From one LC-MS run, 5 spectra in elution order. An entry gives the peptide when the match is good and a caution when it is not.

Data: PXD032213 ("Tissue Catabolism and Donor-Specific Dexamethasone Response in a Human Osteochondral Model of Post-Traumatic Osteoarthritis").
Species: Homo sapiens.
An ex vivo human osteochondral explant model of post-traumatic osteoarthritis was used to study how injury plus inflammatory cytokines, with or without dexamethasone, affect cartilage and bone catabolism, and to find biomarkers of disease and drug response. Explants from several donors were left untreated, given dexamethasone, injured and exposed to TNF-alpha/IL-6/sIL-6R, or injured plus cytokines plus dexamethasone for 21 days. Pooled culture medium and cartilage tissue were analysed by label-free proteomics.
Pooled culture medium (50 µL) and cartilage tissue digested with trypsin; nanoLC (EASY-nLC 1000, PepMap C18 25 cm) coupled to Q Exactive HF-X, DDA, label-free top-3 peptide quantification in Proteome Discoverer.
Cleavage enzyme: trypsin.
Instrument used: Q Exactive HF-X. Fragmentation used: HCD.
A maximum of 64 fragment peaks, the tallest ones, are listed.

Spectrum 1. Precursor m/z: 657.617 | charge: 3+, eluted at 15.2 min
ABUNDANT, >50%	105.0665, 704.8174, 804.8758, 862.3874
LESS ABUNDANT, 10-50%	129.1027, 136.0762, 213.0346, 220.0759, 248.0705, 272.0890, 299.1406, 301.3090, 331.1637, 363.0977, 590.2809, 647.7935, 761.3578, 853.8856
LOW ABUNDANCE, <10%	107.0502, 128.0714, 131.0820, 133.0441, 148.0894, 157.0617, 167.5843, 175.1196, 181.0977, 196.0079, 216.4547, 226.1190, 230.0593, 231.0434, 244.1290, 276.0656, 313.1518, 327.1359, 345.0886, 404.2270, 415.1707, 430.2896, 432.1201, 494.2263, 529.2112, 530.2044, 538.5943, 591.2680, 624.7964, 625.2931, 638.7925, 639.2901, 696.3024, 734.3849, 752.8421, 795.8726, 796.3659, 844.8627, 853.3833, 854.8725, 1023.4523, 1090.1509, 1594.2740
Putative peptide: SC[+57.0215]DSLNN[+0.9840]RC[+57.0215]EGSSVQTR
Est. probability: 98%
Other candidates: none
Peaks accounted for:
ion	m/z
y1	175.1196
y3	404.2270
y7	734.3849
y9	1023.4523
y10 2+	590.2809
y11 2+	647.7935
y12 2+	704.8174
y13 2+	761.3578
y14 2+	804.8758
y15 2+	862.3874
b2	248.0705
b3	363.0977
y11-H2O 2+	638.7925
y12-NH3 2+	696.3024
y13-NH3 2+	752.8421
y14-H2O 2+	795.8726
y14-NH3 2+	796.3659
y15-H2O 2+	853.3833
b2-H2O	230.0593
b3-H2O	345.0886
b4-H2O	432.1201
a2	220.0759
internal C[+57.0215]D	276.0656
internal GSSV	331.1637
imm(C(cam))	133.0441

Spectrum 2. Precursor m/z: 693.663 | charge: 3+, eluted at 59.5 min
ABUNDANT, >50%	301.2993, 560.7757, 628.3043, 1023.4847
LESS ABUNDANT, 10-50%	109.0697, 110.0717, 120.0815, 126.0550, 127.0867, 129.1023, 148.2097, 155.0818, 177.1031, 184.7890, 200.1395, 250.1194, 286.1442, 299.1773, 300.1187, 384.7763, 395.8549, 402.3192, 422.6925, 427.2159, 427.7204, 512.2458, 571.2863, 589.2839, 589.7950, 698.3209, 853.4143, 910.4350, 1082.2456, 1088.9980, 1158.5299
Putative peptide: GFP[+15.9949]GEMGPIGPP[+15.9949]GPQGPP[+15.9949]GER
Est. probability: 30%
Other candidates: none
Peaks accounted for:
ion	m/z
y5	571.2863
y5 2+	286.1442
y6	628.3043
y8	853.4143
y8 2+	427.2159
y9	910.4350
y10	1023.4847
y10 2+	512.2458
y11 2+	560.7757
y12 2+	589.2839
a2	177.1031
internal GP-CO	127.0867
internal GP	155.0818
internal P[+15.9949]GE	300.1187
imm(F)	120.0815

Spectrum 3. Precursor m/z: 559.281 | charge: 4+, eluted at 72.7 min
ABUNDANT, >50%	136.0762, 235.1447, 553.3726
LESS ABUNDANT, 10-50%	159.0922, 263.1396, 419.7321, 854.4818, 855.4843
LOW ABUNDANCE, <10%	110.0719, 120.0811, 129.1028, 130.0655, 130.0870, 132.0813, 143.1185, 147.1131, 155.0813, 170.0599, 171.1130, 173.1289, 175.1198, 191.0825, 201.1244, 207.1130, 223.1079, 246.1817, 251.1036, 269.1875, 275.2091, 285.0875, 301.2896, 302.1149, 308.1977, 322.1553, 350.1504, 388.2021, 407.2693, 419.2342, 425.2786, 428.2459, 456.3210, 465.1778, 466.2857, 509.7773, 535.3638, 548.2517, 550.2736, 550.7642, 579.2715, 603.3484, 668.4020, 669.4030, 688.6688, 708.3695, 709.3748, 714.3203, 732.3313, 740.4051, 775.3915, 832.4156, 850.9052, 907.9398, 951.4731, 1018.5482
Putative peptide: VAYSLN[+0.9840]GHEFDFIHDVNKK
Est. probability: 40%
Other candidates: none
Peaks accounted for:
ion	m/z
y1	147.1131
y2	275.2091
y5	603.3484
y6	740.4051
y14 2+	850.9052
y17 3+	688.6688
b2	171.1130
y1-H2O	129.1028
y1-NH3	130.0870
a2	143.1185
imm(H)	110.0719
imm(F)	120.0811
imm(Y)	136.0762

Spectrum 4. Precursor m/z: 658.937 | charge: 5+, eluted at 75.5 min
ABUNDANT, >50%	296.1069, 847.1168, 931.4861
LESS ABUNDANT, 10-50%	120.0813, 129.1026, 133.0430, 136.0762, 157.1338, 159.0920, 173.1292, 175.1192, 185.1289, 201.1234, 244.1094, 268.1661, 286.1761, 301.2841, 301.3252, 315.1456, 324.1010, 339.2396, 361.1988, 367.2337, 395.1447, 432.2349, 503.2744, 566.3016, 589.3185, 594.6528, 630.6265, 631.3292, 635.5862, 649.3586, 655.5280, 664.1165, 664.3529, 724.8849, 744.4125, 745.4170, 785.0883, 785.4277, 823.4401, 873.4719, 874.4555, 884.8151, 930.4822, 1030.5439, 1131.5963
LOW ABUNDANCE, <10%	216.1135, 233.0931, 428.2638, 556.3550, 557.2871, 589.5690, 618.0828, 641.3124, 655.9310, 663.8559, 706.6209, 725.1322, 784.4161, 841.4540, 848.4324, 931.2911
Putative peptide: C[+57.0215]YAGWLADGSLRYPIVTPRPAC[+57.0215]GGDKPGVR picked at isotope +1
Est. probability: 90%
Other candidates: none
Peaks accounted for:
ion	m/z
y1	175.1192
y4	428.2638
y5	556.3550
y8	785.4277
y11 2+	557.2871
y22 3+	785.0883
y23 3+	823.4401
y24 3+	847.1168
y25 3+	884.8151
b2	324.1010
b3	395.1447
a1	133.0430
a2	296.1069
internal AGW	315.1456
imm(Y)	136.0762
imm(W)	159.0920

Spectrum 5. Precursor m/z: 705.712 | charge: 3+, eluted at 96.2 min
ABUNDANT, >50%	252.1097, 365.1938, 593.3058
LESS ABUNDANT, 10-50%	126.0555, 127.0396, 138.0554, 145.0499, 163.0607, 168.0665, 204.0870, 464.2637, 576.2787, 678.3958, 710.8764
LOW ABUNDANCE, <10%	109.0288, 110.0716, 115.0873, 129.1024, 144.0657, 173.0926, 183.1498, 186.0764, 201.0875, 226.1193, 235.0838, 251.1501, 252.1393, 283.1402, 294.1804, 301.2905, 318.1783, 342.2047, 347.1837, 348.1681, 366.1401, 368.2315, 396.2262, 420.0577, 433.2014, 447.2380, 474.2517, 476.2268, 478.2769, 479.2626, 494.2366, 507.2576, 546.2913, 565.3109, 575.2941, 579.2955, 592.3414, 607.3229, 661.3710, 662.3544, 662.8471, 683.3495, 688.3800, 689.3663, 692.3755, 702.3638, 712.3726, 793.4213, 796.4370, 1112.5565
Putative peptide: AEN[+0.9840]GKLVIN[+0.9840]GNPITIFQER
Est. probability: 20%
Other candidates: AENGKLVIN[+0.9840]GN[+0.9840]PITIFQER 10%
The doubt is over which residue is modified.
Peaks accounted for (top candidate):
ion	m/z
y4	579.2955
y5	692.3755
y6	793.4213
b2	201.0875
b11	1112.5565
b14 2+	712.3726
a2	173.0926